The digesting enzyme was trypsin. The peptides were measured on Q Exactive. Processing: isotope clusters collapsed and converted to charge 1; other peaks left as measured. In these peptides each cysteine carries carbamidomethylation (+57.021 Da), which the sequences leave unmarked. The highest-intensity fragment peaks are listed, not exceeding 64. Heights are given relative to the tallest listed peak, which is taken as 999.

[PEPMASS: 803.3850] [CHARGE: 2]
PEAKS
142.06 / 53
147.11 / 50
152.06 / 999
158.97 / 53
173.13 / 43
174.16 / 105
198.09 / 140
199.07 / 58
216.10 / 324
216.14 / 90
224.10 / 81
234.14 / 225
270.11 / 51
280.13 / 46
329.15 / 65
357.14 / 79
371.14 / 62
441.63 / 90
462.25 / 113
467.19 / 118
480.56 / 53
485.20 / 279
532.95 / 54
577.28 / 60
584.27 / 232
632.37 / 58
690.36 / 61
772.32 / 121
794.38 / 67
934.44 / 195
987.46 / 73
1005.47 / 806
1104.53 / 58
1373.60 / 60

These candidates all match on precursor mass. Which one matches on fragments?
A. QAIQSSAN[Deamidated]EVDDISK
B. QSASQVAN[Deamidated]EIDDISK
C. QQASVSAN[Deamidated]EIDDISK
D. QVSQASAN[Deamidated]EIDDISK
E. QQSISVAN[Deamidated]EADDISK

QSASQVAN[Deamidated]EIDDISK, listed as B.

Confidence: highly likely, 95%
Marked peaks: 1005.47 y9, 216.10 b2, 485.20 b5-NH3, 584.27 b6-NH3, 234.14 y2, 934.44 y8, 198.09 b2-H2O, 462.25 y4, 216.14 y2-H2O, 357.14 b4-NH3, 987.46 y9-H2O, 794.38 prec-H2O 2+, 690.36 y6, 577.28 y5, 199.07 b2-NH3, 1104.53 y10, 270.11 b3-NH3, 147.11 y1